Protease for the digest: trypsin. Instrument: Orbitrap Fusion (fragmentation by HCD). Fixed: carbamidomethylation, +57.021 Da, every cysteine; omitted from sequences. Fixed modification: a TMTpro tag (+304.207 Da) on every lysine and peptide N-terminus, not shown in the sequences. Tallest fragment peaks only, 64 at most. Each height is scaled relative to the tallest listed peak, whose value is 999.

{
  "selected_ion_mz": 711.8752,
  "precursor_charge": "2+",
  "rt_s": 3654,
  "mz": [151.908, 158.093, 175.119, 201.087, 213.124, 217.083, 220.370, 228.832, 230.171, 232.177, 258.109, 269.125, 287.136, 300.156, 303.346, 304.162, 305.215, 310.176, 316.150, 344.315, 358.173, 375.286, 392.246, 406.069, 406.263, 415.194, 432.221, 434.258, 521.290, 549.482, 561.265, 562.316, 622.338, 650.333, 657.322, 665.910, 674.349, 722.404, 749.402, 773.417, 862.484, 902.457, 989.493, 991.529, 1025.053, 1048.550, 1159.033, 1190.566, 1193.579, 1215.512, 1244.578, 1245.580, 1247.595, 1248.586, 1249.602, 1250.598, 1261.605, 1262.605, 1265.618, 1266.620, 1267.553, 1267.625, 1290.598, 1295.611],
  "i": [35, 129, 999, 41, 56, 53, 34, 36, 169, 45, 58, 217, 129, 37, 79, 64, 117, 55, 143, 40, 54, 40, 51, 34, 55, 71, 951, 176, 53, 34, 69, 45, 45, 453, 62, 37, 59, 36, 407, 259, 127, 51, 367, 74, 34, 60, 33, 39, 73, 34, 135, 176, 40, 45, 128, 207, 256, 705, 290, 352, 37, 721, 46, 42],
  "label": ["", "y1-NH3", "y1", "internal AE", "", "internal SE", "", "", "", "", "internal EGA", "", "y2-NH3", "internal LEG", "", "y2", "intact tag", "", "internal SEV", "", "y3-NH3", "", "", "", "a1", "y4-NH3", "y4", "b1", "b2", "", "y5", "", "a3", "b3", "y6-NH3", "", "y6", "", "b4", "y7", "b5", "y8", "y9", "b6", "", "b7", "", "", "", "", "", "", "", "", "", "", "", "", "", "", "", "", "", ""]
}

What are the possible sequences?
1. ESEVLEGAER (prob. 0.99)

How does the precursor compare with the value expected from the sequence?
theoretical_mz=711.8734; error=+2.5 ppm.

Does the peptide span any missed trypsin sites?
None present.

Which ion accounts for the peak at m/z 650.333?
It is b3 at m/z 650.333: the first 3 residues (ESE), charge 1+.